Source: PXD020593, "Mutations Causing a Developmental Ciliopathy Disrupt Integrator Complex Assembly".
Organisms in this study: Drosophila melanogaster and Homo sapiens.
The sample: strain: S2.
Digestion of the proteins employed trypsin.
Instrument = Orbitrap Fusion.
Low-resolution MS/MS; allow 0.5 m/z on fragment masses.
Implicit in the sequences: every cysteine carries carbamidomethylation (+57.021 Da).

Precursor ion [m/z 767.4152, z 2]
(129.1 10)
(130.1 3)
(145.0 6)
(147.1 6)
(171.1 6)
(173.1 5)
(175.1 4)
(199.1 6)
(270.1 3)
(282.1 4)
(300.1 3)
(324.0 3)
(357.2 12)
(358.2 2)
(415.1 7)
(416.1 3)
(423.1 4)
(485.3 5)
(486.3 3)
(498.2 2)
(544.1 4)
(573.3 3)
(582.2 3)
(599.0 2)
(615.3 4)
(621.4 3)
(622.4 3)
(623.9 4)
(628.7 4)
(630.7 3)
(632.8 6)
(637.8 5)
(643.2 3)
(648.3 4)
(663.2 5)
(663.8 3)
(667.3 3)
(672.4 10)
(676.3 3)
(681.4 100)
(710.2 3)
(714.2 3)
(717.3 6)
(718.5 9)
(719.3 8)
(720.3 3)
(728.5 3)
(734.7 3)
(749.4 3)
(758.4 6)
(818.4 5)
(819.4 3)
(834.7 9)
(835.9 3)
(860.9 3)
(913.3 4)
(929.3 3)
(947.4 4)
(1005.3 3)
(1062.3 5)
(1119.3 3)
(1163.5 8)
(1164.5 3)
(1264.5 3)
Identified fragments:
y1-H2O+	129.1
a2+	145.0
y1+	147.1
b2+	173.1
b3+	270.1
y3+	357.2
y3+ isotope	358.2
y4+	485.3
y5+	648.3
y12-H2O++	672.4
y12++	681.4
y7+	818.4
y7+ isotope	819.4
y8+	947.4
y9+	1062.3
y10+	1163.5
y10+ isotope	1164.5
y11+	1264.5
Peptide candidates: {"TAPTTDEVAYKPIK": "99%"}
PTMs: none
Elemental formula: C69H112N16O23
Precursor error: +4.7 ppm
Share of listed intensity explained: 52%
Bond coverage: 10 of 13
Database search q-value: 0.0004